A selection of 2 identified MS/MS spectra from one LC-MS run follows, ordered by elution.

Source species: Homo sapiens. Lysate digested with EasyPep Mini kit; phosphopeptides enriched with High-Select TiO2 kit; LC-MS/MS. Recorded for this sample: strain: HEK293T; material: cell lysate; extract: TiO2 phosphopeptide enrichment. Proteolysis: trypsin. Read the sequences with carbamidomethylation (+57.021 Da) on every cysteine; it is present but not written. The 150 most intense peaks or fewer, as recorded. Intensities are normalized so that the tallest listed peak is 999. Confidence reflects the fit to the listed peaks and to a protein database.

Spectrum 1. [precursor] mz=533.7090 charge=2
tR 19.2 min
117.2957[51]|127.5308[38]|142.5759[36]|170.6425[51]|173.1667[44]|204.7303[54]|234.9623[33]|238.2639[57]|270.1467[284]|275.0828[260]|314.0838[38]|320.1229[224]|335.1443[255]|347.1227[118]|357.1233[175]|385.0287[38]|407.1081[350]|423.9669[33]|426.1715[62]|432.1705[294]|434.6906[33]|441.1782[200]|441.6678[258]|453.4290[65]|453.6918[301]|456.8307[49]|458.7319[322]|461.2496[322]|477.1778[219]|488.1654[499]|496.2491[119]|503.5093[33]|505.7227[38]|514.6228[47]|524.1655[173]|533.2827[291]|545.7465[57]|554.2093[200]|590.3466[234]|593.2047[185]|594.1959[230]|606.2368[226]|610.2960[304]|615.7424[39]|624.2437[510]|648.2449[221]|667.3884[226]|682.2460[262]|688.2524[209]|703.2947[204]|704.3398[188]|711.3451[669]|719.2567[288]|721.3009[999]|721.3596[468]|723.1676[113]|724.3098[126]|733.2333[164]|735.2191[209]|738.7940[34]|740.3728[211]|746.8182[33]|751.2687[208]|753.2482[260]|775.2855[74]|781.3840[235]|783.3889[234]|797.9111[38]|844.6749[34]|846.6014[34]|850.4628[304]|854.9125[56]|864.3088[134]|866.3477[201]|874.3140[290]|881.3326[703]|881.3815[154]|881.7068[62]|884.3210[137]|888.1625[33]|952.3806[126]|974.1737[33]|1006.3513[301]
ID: ANCPFY(ph)SK
Chance of being right: 0.98
Other candidates: -
Share of listed intensity explained: 19%; Order not shown by the fragments: A1-N2, Y6-K8
Interpreted peaks:
| m/z | ion |
|---|---|
| 477.1778 | y3+ |
| 624.2437 | y4+ |
| 721.3009 | y5+ |
| 881.3326 | y6+ |
| 606.2368 | y4-H2O+ |
| 703.2947 | y5-H2O+ |
| 864.3088 | y6-NH3+ |

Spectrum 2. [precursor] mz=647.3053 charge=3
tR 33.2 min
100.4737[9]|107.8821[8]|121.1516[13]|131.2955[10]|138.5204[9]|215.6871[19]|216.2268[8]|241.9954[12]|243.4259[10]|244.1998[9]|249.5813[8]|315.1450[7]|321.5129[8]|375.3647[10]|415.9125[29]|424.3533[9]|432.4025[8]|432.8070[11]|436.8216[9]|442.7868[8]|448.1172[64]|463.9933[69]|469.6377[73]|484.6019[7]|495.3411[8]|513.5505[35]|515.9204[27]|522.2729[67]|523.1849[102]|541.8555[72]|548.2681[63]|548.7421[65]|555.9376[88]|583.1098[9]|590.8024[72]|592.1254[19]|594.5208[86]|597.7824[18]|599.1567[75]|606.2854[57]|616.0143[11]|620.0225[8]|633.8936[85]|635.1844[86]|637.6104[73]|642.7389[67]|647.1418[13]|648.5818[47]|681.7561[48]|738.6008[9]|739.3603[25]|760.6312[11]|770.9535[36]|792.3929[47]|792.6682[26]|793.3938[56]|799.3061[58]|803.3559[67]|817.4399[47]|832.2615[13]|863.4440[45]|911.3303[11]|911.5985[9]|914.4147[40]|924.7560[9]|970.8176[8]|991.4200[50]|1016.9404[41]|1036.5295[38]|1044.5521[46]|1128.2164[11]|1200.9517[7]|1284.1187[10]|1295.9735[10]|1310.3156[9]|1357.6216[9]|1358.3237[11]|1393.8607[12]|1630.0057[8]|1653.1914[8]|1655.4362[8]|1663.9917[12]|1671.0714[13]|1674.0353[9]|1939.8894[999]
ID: LY(ph)GAQFHPEVGLTENGK
Chance of being right: 0.90
Other candidates: -
Share of listed intensity explained: 38%; Source protein: GMP synthase [glutamine-hydrolyzing] (GMPS, P49915); Residues: 184-200; Order not shown by the fragments: L1-Y2, G3-F6, P8-E9, V10-L12, T13-K17
Interpreted peaks:
| m/z | ion |
|---|---|
| 548.2681 | y5+ |
| 817.4399 | y8+ |
| 522.2729 | y10++ |
| 590.8024 | y11++ |
| 792.3929 | y15++ |
| 803.3559 | b14-NH3++ |
| 1939.8894 | precursor+ |